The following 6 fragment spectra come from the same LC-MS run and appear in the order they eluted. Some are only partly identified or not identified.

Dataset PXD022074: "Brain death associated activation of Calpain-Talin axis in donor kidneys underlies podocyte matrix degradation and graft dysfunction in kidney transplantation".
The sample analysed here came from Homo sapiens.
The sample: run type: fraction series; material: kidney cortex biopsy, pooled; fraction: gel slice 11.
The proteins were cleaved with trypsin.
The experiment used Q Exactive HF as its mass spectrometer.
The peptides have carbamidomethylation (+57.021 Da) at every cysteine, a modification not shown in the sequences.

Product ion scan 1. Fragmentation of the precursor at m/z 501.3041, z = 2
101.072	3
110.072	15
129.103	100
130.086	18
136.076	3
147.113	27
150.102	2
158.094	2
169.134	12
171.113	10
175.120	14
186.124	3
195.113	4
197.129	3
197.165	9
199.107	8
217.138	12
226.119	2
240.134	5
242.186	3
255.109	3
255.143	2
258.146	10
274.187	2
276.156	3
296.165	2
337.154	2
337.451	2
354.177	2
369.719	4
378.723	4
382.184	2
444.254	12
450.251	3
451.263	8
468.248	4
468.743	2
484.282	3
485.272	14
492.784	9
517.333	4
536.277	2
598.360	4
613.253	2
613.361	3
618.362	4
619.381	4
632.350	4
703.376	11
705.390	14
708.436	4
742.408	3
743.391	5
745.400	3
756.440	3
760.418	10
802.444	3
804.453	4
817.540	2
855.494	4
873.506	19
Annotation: y1+ (147.113) | y2+ (276.156) | y4+ (517.333) | y6+ (760.418) | y7+ (873.506) | b2+ (242.186) | b4+ (485.272) | b5+ (613.361) | b7+ (855.494) | y1-H2O+ (129.103) | y1-NH3+ (130.086) | y2-H2O+ (258.146) | y6-H2O+ (742.408) | y6-NH3+ (743.391) | b4-NH3+ (468.248) | b6-H2O+ (708.436) | prec-NH3++ (492.784) | Imm-Q (101.072)
Top candidate: KLQDKIEK - high, 90%

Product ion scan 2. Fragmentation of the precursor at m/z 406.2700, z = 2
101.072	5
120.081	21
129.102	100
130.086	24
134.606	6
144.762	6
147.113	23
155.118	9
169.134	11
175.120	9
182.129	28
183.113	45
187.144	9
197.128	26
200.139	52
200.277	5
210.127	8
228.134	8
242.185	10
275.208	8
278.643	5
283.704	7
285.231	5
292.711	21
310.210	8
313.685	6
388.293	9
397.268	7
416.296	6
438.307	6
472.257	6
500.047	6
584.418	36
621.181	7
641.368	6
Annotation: -
Top candidate: unidentified

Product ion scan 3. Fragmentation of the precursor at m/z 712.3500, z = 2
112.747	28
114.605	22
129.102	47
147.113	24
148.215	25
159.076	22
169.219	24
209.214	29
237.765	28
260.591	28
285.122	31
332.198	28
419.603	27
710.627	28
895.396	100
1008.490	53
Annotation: y1+ (147.113) | y9+ (895.396) | y10+ (1008.490) | b2+ (159.076) | y1-H2O+ (129.102) | b4-H2O+ (285.122)
Top candidate: SAGSILGESSTEASK - high, 90%

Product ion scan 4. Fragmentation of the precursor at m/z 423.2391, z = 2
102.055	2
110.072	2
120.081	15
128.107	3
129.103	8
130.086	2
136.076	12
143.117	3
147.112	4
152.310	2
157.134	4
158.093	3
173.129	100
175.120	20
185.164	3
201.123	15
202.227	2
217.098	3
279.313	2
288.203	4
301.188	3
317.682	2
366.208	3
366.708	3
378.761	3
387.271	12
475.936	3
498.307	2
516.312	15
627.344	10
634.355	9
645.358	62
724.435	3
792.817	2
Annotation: y1+ (175.120) | y2+ (288.203) | y3+ (387.271) | y4+ (516.312) | y5+ (645.358) | b2+ (201.123) | y1-NH3+ (158.093) | y4-H2O+ (498.307) | y5-H2O+ (627.344) | a2+ (173.129) | Imm-E (102.055)
Top candidate: SIEEVLR - high, 95%

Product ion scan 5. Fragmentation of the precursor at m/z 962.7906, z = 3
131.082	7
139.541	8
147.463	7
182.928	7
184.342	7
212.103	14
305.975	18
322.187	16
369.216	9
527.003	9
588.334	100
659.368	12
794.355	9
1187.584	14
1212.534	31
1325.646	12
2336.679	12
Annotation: y2+ (322.187) | y6+ (794.355) | y10+ (1212.534) | y11+ (1325.646) | b11+ (1187.584) | a2+ (131.082)
Top candidate: SANPQDHPVIQPNYLSTETDIEDFR - low, 60%

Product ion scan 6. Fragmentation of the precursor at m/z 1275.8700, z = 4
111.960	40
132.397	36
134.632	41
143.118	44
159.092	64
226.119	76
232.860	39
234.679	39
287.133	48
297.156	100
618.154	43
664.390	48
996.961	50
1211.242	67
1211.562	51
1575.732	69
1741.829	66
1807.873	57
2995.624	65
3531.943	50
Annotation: -
Top candidate: no peptide assigned